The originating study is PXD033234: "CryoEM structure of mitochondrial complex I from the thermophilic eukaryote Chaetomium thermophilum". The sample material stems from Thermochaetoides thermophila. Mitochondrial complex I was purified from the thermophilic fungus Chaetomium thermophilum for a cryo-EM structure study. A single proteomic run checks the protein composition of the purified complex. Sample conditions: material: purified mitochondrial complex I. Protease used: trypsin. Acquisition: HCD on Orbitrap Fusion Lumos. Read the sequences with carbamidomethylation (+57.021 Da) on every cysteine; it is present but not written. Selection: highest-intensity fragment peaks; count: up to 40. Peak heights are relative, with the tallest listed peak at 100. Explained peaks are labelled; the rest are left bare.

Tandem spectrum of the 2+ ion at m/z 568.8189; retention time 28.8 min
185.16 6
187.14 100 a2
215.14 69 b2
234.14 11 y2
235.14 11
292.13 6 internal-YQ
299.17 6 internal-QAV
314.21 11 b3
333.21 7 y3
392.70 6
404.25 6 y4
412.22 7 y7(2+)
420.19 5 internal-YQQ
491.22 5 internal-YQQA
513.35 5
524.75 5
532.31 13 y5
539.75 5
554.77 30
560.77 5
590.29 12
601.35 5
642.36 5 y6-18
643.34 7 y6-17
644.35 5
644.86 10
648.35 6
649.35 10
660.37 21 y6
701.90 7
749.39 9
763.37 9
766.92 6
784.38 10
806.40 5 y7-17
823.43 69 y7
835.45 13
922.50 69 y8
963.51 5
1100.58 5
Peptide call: TLVYQQAVSK, 0.99
PTMs: none
Error: -0.4 ppm
Intensity explained: 70%
Bonds covered: 7 of 9
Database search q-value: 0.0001
Taxon: Chaetomium thermophilum
Precursor neutral mass: 1135.623 Da
Residues the ladder does not order: T1-L2, S9-K10